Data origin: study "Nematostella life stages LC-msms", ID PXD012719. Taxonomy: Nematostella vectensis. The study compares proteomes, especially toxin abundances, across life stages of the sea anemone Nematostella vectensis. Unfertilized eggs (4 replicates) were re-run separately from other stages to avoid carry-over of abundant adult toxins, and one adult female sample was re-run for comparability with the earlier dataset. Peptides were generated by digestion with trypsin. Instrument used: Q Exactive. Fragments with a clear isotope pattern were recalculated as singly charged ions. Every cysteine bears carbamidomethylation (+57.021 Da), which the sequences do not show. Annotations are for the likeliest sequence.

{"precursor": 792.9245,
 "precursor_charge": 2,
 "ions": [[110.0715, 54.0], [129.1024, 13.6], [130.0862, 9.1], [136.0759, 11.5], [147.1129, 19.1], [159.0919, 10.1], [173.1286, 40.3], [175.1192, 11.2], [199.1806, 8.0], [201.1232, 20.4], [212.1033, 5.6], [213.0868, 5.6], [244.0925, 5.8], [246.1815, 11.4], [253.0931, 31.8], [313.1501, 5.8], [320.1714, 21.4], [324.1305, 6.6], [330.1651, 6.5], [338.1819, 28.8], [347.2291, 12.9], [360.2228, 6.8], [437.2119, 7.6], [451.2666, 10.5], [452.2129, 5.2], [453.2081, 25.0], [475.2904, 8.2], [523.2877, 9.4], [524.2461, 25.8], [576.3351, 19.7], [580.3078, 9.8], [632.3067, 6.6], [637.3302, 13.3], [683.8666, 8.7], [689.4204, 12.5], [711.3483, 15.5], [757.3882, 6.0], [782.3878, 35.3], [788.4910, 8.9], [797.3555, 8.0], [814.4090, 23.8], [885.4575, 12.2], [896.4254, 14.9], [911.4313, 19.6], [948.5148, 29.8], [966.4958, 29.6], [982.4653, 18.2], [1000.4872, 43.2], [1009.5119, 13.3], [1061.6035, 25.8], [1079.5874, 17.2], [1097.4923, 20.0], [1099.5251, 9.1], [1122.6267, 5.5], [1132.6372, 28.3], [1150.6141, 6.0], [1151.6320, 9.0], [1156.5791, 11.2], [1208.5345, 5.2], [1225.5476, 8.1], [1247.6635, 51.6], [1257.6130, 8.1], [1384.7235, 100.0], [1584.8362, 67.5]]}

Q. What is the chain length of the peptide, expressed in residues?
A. 14 residues long.

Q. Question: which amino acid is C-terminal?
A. Lysine, K.

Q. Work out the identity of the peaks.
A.
- y12, 1384.7235
- prec, 1584.8362
- imm H, 110.0715
- y11, 1247.6635
- a2, 173.1286
- int. HD, 253.0931
- y8, 948.5148
- b3, 338.1819
- y10, 1132.6372
- b5, 524.2461
- y9, 1061.6035
- b4, 453.2081
- b3-H2O, 320.1714
- b2, 201.1232
- y5, 576.3351
- y1, 147.1129
- b8, 896.4254
- y1-H2O, 129.1024
- b9, 1009.5119
- b6, 637.3302
- y3, 347.2291
- y6, 689.4204
- y2, 246.1815
- y1-NH3, 130.0862
- y7, 788.4910
- y12-H2O^2, 683.8666
- y4, 475.2904
- b7, 797.3555
- int. LHDA, 437.2119
- int. HDA, 324.1305

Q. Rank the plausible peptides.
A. SLHDALCVLTQTVK - 99%

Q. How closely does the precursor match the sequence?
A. m/z calculated: 792.9243. Resulting error: +0.2 ppm.

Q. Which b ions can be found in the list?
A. b2, b3, b4, b5, b6, b7, b8 and b9.